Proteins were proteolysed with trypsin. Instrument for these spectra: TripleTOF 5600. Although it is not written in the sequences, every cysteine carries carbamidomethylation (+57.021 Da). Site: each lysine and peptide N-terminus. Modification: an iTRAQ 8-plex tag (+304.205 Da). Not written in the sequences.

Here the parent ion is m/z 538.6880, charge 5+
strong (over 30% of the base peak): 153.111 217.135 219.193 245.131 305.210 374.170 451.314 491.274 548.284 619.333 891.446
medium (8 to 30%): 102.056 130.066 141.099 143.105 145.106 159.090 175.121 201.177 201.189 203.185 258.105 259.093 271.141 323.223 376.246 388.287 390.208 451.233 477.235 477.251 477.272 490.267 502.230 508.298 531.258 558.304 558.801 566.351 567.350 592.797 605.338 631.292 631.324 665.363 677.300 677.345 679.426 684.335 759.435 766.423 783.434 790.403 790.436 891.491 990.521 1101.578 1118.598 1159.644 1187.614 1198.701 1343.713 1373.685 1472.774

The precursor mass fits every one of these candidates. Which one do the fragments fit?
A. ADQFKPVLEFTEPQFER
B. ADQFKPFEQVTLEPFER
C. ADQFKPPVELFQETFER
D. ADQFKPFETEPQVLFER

B. For the b and y ions, the match counts are 6 for A, 11 for B, 6 for C and 7 for D.

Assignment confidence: firm
Fragment ions:
y1	175.121
intact tag	305.210
int. PFE	374.170
b1	376.246
y3	451.233
b2	491.274
int. PFEQ	502.230
y4-NH3	531.258
y4	548.284
b3	619.333
y6	790.403
y7	891.446
b10-NH3^2	891.491
y8	990.521
y9-NH3	1101.578
y9	1118.598
b5	1198.701